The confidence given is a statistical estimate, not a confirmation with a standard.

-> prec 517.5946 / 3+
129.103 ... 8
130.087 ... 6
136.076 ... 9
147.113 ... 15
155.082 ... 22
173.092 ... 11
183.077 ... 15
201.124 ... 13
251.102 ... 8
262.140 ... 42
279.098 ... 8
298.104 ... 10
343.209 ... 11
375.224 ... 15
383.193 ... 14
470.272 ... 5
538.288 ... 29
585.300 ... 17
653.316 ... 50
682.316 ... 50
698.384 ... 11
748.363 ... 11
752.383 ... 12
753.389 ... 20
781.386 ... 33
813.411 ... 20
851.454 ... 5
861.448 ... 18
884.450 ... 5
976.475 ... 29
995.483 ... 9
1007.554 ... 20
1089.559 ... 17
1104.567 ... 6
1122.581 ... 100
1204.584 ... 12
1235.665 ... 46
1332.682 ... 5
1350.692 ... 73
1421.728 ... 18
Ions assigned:
147.113  y1
262.140  y2
375.224  y3
538.288  y4
653.316  y5
752.383  y6
851.454  y7
1007.554  y8
1122.581  y9
1235.665  y10
1350.692  y11
1421.728  y12
129.103  y1-H2O
130.087  y1-NH3
1104.567  y9-H2O
1332.682  y11-H2O
183.077  b2-H2O
298.104  b3-H2O
682.316  b6-H2O
781.386  b7-H2O
995.483  b9-H2O
173.092  a2
251.102  internal-DY-CO
279.098  internal-DY
470.272  internal-DRVV
136.076  Imm-Y
First choice: EADIDRVVDYIDK (very strong)
Modifications: none
Calculated mass: 1549.7624 Da
Precursor mass error: -0.3 ppm
Explained intensity: 73%
Bonds covered: 12 of 12

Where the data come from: The study covers Spodoptera frugiperda and Trichoplusia ni. Sample conditions: strain: High Five; material: cells; extract: tryptic peptides, high pH reversed-phase prefractionated; method: MaxQuant Andromeda peak list, HCD FTMS. Proteins were proteolysed with trypsin. Fragments with a clear isotope pattern were recalculated as singly charged ions.